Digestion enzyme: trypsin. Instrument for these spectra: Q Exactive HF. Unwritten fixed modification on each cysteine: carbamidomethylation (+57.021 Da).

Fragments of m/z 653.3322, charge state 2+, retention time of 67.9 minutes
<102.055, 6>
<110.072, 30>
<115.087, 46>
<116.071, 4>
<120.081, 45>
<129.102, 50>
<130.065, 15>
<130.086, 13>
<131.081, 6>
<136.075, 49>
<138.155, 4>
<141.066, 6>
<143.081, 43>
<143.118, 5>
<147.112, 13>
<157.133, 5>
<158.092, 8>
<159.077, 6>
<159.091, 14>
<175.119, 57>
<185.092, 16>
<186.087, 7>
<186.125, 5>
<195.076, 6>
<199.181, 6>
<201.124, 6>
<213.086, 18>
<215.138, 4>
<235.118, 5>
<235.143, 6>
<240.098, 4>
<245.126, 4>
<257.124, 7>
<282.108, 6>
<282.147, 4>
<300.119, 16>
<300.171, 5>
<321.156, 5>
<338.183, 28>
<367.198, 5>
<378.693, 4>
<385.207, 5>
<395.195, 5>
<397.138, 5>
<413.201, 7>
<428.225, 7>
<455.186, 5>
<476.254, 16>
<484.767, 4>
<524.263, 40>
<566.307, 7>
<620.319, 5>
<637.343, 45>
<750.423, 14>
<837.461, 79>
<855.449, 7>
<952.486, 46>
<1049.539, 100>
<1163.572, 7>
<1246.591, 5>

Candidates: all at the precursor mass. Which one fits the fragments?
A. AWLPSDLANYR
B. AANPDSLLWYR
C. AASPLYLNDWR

Candidate B, AANPDSLLWYR.

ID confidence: 0.99
Peak annotations: 115.09 = a2+; 136.08 = imm. Y; 143.08 = b2+; 158.09 = y1-NH3+; 159.09 = imm. W; 175.12 = y1+; 185.09 = PD-CO internal; 186.09 = AN internal; 201.12 = SL internal; 213.09 = PD internal; 240.10 = b3-NH3+; 257.12 = b3+; 282.11 = PDS-H2O internal; 300.12 = PDS internal; 300.17 = LW internal; 321.16 = y2-NH3+; 338.18 = y2+; 413.20 = PDSL internal; 524.26 = y3+; 620.32 = y4-NH3+; 637.34 = y4+; 750.42 = y5+; 837.46 = y6+; 952.49 = y7+; 1049.54 = y8+; 1163.57 = y9+